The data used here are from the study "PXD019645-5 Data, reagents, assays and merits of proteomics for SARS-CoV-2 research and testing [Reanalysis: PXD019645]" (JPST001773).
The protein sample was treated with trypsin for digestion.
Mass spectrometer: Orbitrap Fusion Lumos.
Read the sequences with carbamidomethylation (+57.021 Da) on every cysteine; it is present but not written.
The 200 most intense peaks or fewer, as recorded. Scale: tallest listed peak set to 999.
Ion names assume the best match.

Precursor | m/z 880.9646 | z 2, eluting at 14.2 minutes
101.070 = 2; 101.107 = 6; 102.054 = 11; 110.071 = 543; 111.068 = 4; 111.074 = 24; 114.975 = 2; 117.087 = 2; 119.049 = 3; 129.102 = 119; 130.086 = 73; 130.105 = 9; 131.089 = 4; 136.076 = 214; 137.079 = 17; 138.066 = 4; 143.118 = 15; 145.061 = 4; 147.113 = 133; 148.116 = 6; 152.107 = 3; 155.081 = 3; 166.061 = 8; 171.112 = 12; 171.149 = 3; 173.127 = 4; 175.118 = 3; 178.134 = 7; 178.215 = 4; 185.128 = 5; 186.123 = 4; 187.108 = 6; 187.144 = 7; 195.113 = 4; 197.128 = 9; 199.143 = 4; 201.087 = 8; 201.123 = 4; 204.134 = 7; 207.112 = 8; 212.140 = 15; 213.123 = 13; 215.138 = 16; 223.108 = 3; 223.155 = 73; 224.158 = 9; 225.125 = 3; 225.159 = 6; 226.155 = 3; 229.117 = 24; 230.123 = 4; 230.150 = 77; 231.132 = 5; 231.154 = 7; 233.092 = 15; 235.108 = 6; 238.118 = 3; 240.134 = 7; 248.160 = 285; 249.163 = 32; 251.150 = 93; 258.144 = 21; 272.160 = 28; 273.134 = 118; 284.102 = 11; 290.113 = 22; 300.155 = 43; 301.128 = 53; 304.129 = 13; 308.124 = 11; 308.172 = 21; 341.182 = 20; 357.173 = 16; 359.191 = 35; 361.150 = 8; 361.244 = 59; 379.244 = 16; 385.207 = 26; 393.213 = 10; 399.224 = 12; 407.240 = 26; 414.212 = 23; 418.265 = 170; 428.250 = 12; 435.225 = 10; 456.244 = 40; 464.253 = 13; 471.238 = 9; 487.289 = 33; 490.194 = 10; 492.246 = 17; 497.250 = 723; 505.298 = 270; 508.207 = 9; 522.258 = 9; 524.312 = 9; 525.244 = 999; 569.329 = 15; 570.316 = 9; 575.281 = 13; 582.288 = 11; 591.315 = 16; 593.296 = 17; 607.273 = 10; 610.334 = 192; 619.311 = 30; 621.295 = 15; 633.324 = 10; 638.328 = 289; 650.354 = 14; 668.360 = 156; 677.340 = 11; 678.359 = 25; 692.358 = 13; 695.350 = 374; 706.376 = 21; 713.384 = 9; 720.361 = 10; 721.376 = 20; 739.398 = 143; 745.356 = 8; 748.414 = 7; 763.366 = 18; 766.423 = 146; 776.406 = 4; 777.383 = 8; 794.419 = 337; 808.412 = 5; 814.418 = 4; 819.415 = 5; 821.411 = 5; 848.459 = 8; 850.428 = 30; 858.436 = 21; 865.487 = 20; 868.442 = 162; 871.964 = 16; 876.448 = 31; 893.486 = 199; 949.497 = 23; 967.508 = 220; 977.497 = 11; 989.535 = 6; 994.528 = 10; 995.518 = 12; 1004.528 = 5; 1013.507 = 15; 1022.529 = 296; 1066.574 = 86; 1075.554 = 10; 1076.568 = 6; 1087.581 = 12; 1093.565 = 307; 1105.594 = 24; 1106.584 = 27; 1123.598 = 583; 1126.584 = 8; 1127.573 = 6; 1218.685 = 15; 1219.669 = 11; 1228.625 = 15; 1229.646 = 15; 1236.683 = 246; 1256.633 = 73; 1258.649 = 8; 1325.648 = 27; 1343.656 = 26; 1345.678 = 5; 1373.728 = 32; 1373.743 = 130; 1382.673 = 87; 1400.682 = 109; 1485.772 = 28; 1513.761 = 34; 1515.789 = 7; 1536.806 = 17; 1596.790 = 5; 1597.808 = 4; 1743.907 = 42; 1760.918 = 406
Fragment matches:
| m/z | ion |
|---|---|
| 101.070 | Imm-Q |
| 101.107 | Imm-K |
| 102.054 | Imm-E |
| 110.071 | Imm-H |
| 111.074 | Imm-H isotope |
| 129.102 | y1-H2O |
| 130.086 | y1-NH3 |
| 130.105 | y1-H2O isotope |
| 131.089 | y1-NH3 isotope |
| 136.076 | Imm-Y |
| 137.079 | Imm-Y isotope |
| 143.118 | internal-LG-CO |
| 145.061 | internal-SG |
| 147.113 | y1 |
| 148.116 | y1 isotope |
| 171.112 | internal-LG |
| 171.149 | internal-VV-CO |
| 187.144 | internal-LT-CO |
| 197.128 | a2 |
| 199.143 | internal-VV |
| 201.087 | internal-EA |
| 201.123 | internal-VE-CO |
| 207.112 | b2-H2O |
| 215.138 | internal-LT |
| 223.155 | internal-HL-CO |
| 224.158 | internal-HL-CO isotope |
| 225.125 | b2 |
| 229.117 | internal-VE |
| 230.150 | y2-H2O |
| 231.132 | y2-NH3 |
| 231.154 | y2-H2O isotope |
| 235.108 | internal-AY |
| 240.134 | internal-SGL-H2O |
| 248.160 | y2 |
| 249.163 | y2 isotope |
| 251.150 | internal-HL |
| 258.144 | internal-SGL |
| 272.160 | internal-GLT |
| 273.134 | internal-YH-CO |
| 290.113 | internal-YSG-H2O |
| 300.155 | internal-VEA |
| 301.128 | internal-YH |
| 308.124 | internal-YSG |
| 308.172 | internal-HLG |
| 359.191 | internal-SGLT |
| 361.244 | y3 |
| 385.207 | internal-GVVE |
| 399.224 | internal-VVEA |
| 407.240 | internal-HLGV |
| 414.212 | internal-LYH |
| 418.265 | y4 |
| 471.238 | internal-YHLG |
| 487.289 | y5-H2O |
| 497.250 | a4 |
| 505.298 | y5 |
| 525.244 | b4 |
| 610.334 | y12-NH3++ |
| 638.328 | b5 |
| 650.354 | y6-H2O |
| 668.360 | y6 |
| 677.340 | b6-H2O |
| 695.350 | b6 |
| 739.398 | y7 |
| 766.423 | a7 |
| 776.406 | b7-H2O |
| 794.419 | b7 |
| 850.428 | y8-H2O |
| 865.487 | a8 |
| 868.442 | y8 |
| 871.964 | prec-H2O++ |
| 893.486 | b8 |
| 949.497 | y9-H2O |
| 967.508 | y9 |
| 994.528 | a9 |
| 1004.528 | b9-H2O |
| 1022.529 | b9 |
| 1066.574 | y10 |
| 1075.554 | b10-H2O |
| 1093.565 | b10 |
| 1105.594 | y11-H2O |
| 1123.598 | y11 |
| 1236.683 | y12 |
| 1256.633 | b11 |
| 1325.648 | b12-H2O |
| 1343.656 | b12 |
| 1373.743 | y13 |
| 1382.673 | b13-H2O |
| 1400.682 | b13 |
| 1485.772 | a14 |
| 1513.761 | b14 |
| 1536.806 | y14 |
| 1596.790 | b15-H2O |
| 1760.918 | prec |
Call: (-17.03)-QLYHLGVVEAYSGLTK [firm]
Formula: C82H125N19O24 | Error: +0.1 ppm | Share of listed intensity explained: 91% | Bond coverage: 14 of 15 | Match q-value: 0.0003 | Order not fixed by the main ion series: Q1-L2